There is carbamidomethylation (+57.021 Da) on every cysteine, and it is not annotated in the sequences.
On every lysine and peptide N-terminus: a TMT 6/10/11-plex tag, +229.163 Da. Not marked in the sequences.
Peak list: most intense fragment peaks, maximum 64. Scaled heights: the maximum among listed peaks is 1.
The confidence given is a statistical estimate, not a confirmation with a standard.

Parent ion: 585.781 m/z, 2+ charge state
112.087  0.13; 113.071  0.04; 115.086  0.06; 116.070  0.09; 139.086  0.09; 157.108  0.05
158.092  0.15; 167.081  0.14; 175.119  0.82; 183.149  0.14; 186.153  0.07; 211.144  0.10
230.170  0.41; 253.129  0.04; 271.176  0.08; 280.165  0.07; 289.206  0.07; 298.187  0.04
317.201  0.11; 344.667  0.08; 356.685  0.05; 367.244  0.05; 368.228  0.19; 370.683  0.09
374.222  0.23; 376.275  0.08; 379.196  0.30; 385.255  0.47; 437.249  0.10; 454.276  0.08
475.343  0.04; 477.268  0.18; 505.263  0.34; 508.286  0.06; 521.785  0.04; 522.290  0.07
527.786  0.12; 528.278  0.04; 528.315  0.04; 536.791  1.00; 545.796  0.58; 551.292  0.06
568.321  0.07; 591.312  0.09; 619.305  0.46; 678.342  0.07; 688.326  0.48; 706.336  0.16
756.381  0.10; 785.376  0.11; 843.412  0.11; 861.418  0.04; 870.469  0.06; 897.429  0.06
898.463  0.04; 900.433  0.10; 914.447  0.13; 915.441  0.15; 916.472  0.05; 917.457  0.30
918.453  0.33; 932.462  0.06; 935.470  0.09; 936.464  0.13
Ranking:
- SGMNS(+79.97)PLR, 99%
Modifications: phosphorylation on S5 | Formula: C42[13C]4H81N13[15N]O17PS | Cleavages seen: 6 of 7 | Source protein: Zinc finger protein 148 (ZNF148, Q9UQR1) | Position in protein: 661-668 | Organism: Homo sapiens | Measured neutral mass: 1169.547 Da
Fragment annotation: 112.087 = imm. R-NH3; 157.108 = y1-H2O+; 158.092 = y1-NH3+; 175.119 = y1+; 183.149 = internal PL-CO; 211.144 = internal PL; 230.170 = tag ion; 271.176 = y2-NH3+; 289.206 = a1+; 317.201 = b1+; 367.244 = y3-H2O+; 368.228 = y3-NH3+; 374.222 = b2+; 385.255 = y3+; 454.276 = y4-H3PO4+; 477.268 = a3+; 505.263 = b3+; 536.791 = p-H3PO4++; 568.321 = y5-H3PO4+; 591.312 = a4+; 619.305 = b4+; 688.326 = b5-H3PO4+; 756.381 = y7-H3PO4+; 785.376 = b6-H3PO4+; 898.463 = b7-H3PO4+

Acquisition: The sample was sourced from Homo sapiens. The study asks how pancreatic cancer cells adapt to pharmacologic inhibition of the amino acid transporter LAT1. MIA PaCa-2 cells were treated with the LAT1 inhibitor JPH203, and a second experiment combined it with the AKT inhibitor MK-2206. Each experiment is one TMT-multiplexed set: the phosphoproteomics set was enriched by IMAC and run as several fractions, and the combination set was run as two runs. The proteins had been digested by trypsin. Source instrument: Q Exactive.